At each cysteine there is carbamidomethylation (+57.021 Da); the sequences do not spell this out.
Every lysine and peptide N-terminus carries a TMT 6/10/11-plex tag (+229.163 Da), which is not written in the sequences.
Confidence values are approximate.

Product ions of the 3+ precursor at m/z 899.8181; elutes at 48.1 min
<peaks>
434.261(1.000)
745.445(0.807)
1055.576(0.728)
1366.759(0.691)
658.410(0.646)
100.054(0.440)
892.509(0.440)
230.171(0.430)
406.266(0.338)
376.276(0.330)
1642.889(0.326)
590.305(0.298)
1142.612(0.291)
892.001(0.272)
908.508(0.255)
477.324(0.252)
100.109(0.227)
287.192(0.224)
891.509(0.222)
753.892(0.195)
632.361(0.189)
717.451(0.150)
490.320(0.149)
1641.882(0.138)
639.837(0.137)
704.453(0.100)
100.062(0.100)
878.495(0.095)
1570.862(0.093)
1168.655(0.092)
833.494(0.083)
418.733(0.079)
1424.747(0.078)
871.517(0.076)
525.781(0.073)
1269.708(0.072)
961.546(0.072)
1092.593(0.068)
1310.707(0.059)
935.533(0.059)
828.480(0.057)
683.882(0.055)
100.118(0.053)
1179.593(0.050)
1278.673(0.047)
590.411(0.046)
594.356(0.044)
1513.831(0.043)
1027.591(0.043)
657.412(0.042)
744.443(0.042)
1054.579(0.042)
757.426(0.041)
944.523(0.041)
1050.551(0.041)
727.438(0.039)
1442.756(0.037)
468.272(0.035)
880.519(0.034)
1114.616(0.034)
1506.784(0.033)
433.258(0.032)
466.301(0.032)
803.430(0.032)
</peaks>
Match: HVQNQVDEVIDVMQENITK
Assignment confidence: very strong
Chemical formula: C110[13C]8H195N29[15N]2O38S
Calculated mass: 2696.4209 Da
Precursor mass error: +4.3 ppm
Intensity explained: 25%
From protein: Vesicle-associated membrane protein 4 (Vamp4, A0ABK0M2V9)
Position in protein: 55-73
Species: Rattus norvegicus
Measured neutral mass: 2696.432 Da
Order taken from the database: H1-V2, N4-Q5, I10-D11
Marked peaks:
<peaks>
434.261(1.000) (?)
745.445(0.807) (?)
1055.576(0.728) (?)
1366.759(0.691) (?)
658.410(0.646) (?)
100.054(0.440) (?)
892.509(0.440) (?)
230.171(0.430) (intact tag)
406.266(0.338) (?)
376.276(0.330) (y1)
1642.889(0.326) (?)
590.305(0.298) (b8++)
1142.612(0.291) (?)
892.001(0.272) (?)
908.508(0.255) (?)
477.324(0.252) (y2)
100.109(0.227) (?)
287.192(0.224) (y3-NH3++)
891.509(0.222) (?)
753.892(0.195) (b11++)
632.361(0.189) (?)
717.451(0.150) (?)
490.320(0.149) (?)
1641.882(0.138) (?)
639.837(0.137) (b9++)
704.453(0.100) (y4)
100.062(0.100) (?)
878.495(0.095) (?)
1570.862(0.093) (?)
1168.655(0.092) (?)
833.494(0.083) (y5)
418.733(0.079) (b5++)
1424.747(0.078) (?)
871.517(0.076) (?)
525.781(0.073) (b7++)
1269.708(0.072) (?)
961.546(0.072) (y6)
1092.593(0.068) (y7)
1310.707(0.059) (?)
935.533(0.059) (b6)
828.480(0.057) (?)
683.882(0.055) (?)
100.118(0.053) (?)
1179.593(0.050) (b8)
1278.673(0.047) (b9)
590.411(0.046) (y3)
594.356(0.044) (b3)
1513.831(0.043) (?)
1027.591(0.043) (?)
657.412(0.042) (?)
744.443(0.042) (?)
1054.579(0.042) (?)
757.426(0.041) (?)
944.523(0.041) (y6-NH3)
1050.551(0.041) (b7)
727.438(0.039) (?)
1442.756(0.037) (?)
468.272(0.035) (b6++)
880.519(0.034) (?)
1114.616(0.034) (?)
1506.784(0.033) (b11)
433.258(0.032) (?)
466.301(0.032) (b2)
803.430(0.032) (b12++)
</peaks>

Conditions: The sample under study is from Rattus norvegicus. Conditions of this sample: material: adenohypophysis; multiplexed conditions: negative control and GnRH (gonadorelin) treated. The digestion used trypsin. Spectra from Q Exactive HF, fragmentation method HCD.